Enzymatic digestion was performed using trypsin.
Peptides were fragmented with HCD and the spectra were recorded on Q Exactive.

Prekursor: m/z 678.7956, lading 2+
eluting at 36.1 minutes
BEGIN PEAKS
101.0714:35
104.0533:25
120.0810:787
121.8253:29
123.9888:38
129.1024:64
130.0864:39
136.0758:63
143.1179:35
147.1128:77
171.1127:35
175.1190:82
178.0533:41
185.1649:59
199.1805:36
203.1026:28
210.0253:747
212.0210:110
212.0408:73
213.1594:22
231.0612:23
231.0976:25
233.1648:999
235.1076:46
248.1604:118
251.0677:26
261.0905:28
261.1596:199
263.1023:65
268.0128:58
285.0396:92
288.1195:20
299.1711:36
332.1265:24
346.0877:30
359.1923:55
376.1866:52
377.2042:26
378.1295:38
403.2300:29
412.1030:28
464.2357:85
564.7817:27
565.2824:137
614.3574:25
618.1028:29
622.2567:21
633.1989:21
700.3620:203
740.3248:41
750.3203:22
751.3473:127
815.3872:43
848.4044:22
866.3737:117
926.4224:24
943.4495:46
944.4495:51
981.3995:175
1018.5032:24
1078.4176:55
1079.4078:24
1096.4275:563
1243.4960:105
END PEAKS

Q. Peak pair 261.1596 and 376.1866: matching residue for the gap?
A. The match is aspartate (D): gap 115.0270, residue mass 115.0269.

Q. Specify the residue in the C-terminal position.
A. Lysine (K)

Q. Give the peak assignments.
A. 147.1128 -> y1 +K; 248.1604 -> y2 +T; 377.2042 -> y3 +E; 464.2357 -> y4 +S; 565.2824 -> y5 +T; 751.3473 -> y7 +AD; 866.3737 -> y8 +D; 981.3995 -> y9 +D; 1096.4275 -> y10 +D; 1243.4960 -> y11 +F; 622.2567 -> y11++; 261.1596 -> b2 +LF; 376.1866 -> b3 +D; 129.1024 -> y1-H2O; 130.0864 -> y1-NH3; 359.1923 -> y3-H2O; 1078.4176 -> y10-H2O; 1079.4078 -> y10-NH3; 233.1648 -> a2; 203.1026 -> internal ET-CO; 231.0612 -> internal DD; 231.0976 -> internal ET; 235.1076 -> internal FD-CO; 263.1023 -> internal FD; 288.1195 -> internal ADT; 346.0877 -> internal DDD; 378.1295 -> internal FDD; 120.0810 -> F immonium

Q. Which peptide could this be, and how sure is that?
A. LFDDDADTSETK (high)

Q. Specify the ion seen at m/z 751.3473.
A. The annotation at m/z 751.3473 is y7, which stands for the last 7 residues (ADTSETK), charge 1+.

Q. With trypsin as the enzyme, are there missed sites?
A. No missed cleavages.

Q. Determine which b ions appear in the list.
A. b2 and b3.

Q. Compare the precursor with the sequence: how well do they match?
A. Error +2.8 ppm vs. calculated m/z 678.7937.